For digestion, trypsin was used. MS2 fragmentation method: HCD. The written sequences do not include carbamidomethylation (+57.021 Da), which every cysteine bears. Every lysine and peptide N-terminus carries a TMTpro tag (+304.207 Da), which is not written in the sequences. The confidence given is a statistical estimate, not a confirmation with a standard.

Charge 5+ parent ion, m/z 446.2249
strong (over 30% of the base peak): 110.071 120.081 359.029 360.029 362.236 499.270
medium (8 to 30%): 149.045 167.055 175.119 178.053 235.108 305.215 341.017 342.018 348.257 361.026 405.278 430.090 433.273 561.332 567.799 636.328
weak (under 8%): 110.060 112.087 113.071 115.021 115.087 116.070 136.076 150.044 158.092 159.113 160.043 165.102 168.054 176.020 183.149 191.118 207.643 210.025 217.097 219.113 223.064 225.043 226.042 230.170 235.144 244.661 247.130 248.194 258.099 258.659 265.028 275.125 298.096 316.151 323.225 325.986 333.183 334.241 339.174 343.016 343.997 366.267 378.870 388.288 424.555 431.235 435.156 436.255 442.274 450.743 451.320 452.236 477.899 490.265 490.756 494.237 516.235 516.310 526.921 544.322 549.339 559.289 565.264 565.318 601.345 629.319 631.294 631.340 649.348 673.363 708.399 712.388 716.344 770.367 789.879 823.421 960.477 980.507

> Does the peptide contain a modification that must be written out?
Negative.

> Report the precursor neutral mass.
The m/z less the proton mass (1.00728), all multiplied by 5, is 2226.088 Da.

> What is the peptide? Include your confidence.
GATDFCHHPLRHGFDR [0.99]

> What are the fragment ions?
110.071,immonium H
112.087,immonium R-NH3
120.081,immonium F
158.092,y1-NH3
175.119,y1
219.113,y3^2
247.130,HH-CO internal
275.125,HH internal
298.096,CH internal
305.215,tag ion
316.151,y5^2
333.183,y8^3
334.241,a1
362.236,b1
378.870,y9^3
405.278,a2
424.555,y10^3
433.273,b2
435.156,CHH internal
450.743,y7^2
477.899,y11^3
490.265,y8-H2O^2
490.756,y8-NH3^2
494.237,y4
499.270,y8^2
516.310,b3-H2O
526.921,y12^3
559.289,y9-NH3^2
565.264,y13^3
567.799,y9^2
631.294,y5
631.340,b4-H2O
636.328,y10^2
649.348,b4
708.399,PLRHGF internal
716.344,y11^2
770.367,y6-NH3
789.879,y12^2
960.477,b14-H2O^2
980.507,y8-NH3

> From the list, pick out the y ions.
y1, y3, y4, y5, y7, y8, y9, y10, y11, y12 and y13.

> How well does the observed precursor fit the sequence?
Calculated m/z: 446.2238; error: +2.5 ppm.